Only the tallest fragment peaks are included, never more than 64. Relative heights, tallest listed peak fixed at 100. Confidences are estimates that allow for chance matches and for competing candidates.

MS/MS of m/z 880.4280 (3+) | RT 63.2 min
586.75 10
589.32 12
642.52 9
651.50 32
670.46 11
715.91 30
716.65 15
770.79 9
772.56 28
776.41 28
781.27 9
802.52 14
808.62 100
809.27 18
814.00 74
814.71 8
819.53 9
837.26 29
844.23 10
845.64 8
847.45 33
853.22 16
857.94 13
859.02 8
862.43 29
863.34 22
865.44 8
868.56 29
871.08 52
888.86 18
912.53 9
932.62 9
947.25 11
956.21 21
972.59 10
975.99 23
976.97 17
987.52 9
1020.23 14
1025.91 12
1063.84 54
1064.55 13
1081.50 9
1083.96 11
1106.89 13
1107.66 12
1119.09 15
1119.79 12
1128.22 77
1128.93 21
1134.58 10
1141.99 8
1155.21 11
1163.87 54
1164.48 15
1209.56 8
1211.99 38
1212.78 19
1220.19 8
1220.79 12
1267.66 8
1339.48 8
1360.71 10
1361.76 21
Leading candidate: AELAESKC(+47.98)SELEEELKNVTNNLK - 0.85
Chemical formula: C108H183N29O45S | Error: -0.8 ppm | From protein: Tropomyosin alpha-3 chain (Tpm3, P21107) | Measured neutral mass: 2638.262 Da
Ions assigned: 1128.22 (y19(2+)), 814.00 (y21(3+)), 1063.84 (y18(2+)), 1163.87 (y20(2+)), 651.50 (y11(2+)), 715.91 (y12(2+)), 837.26 (y14(2+)), 862.43 (b8-18), 772.56 (y13(2+)), 956.21 (y16(2+)), 802.52 (y7), 1020.23 (y17(2+)), 1025.91 (b18(2+)), 589.32 (y5), 912.53 (y8-18), 1209.56 (b11), 1220.19 (y21(2+))

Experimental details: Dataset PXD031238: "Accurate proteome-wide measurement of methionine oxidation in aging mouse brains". The sample was obtained from Mus musculus. Experimental condition: strain: C57BL/6; material: brain cortex. Proteolysis was carried out with trypsin. For these measurements the instrument was Orbitrap Fusion Lumos and fragmentation was done by CID. Fragment tolerance: 0.5 m/z.